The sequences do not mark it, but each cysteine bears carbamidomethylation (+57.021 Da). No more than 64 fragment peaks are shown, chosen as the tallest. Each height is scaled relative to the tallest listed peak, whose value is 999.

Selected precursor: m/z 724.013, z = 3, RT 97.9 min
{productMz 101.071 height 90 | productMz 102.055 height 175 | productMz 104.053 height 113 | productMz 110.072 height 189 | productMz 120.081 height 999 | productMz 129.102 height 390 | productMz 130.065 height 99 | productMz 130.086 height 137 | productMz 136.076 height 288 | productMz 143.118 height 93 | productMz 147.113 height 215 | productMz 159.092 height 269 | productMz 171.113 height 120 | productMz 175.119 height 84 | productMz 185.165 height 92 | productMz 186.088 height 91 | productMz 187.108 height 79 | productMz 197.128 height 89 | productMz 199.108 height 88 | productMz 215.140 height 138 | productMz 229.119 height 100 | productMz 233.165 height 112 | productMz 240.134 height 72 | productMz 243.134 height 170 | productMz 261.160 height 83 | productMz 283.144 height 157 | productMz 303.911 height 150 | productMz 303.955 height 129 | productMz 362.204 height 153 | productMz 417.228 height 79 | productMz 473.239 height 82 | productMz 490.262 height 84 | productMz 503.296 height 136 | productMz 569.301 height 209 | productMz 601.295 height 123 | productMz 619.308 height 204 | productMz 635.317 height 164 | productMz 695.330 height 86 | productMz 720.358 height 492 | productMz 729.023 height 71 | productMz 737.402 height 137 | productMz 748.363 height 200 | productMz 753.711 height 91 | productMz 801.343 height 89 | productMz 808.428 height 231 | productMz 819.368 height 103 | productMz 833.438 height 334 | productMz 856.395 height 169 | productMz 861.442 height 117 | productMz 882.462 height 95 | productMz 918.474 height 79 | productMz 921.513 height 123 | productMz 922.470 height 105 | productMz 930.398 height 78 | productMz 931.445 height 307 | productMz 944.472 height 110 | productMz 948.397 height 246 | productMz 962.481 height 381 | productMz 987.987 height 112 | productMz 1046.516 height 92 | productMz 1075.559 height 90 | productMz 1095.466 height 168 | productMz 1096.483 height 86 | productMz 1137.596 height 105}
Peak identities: 101.071 is imm. Q, 102.055 is a1+, 104.053 is imm. M, 120.081 is imm. F, 129.102 is y1-H2O+, 130.086 is y1-NH3+, 147.113 is y1+, 197.128 is internal LT-H2O, 215.140 is internal LT, 229.119 is internal VE, 233.165 is internal FL-CO, 240.134 is b2-H2O+, 243.134 is internal LE, 261.160 is internal FL, 362.204 is y3+, 417.228 is y7++, 473.239 is y4-NH3+, 490.262 is y4+, 601.295 is y5-H2O+, 619.308 is y5+, 720.358 is y6+, 801.343 is b7-H2O+, 819.368 is b7+, 833.438 is y7+, 930.398 is b8-H2O+, 944.472 is y8-H2O+, 948.397 is b8+, 962.481 is y8+, 1075.559 is y9+, 1095.466 is b9+
Proposed sequence: EKDDTMVEFLELTEQSQK
Probability: 0.99
Modified residues: none; Explained intensity: 55%; Bond coverage: 10 of 17; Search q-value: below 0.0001

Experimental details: Species: Mus musculus. Recorded for this sample: genotype: wild type; health: healthy. The enzyme used for digestion was trypsin. MS/MS on Q Exactive HF-X, fragmentation by HCD.